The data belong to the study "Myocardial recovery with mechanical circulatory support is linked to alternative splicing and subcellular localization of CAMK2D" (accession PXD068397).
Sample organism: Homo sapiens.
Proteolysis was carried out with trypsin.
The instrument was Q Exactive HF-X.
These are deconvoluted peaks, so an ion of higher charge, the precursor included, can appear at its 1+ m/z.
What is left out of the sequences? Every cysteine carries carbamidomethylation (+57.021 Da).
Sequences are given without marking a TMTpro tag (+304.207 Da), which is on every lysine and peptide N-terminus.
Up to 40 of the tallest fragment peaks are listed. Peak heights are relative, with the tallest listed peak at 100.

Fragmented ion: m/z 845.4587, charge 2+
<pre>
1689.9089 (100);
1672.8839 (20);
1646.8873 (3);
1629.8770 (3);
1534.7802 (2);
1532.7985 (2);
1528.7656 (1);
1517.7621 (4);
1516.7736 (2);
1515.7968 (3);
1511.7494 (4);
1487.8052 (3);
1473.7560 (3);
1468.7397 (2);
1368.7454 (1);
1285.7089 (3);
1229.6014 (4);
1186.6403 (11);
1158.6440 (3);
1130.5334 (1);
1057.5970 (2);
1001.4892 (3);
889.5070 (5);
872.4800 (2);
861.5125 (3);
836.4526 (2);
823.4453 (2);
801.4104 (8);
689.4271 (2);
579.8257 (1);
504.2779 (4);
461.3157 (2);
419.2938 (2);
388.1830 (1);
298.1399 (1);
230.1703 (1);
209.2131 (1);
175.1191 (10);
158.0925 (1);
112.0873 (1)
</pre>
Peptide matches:
  RVEAEPAEVTER (confident, 99%)
Modified residues: only the fixed ones
Intensity explained: 77%
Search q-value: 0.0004
Protein match: Titin (TTN, Q8WZ42)
Position in protein: 10473-10484
Species: Homo sapiens
Fragment matches: 175.1191 [y_1+], 504.2779 [y_4+], 801.4104 [y_7+], 1001.4892 [y_9+], 1130.5334 [y_10+], 1229.6014 [y_11+], 461.3157 [b_1+], 689.4271 [b_3+], 889.5070 [b_5+], 1057.5970 [b_7+], 1186.6403 [b_8+], 1285.7089 [b_9+], 1515.7968 [b_11+], 158.0925 [y_1-NH3+], 388.1830 [y_3-NH3+], 872.4800 [b_5-NH3+], 1368.7454 [b_10-H2O+], 861.5125 [a_5+], 1158.6440 [a_8+], 1487.8052 [a_11+], 836.4526 [p-H2O++], 1689.9089 [p+], 298.1399 [int(AEP)], 112.0873 [immonium R-NH3]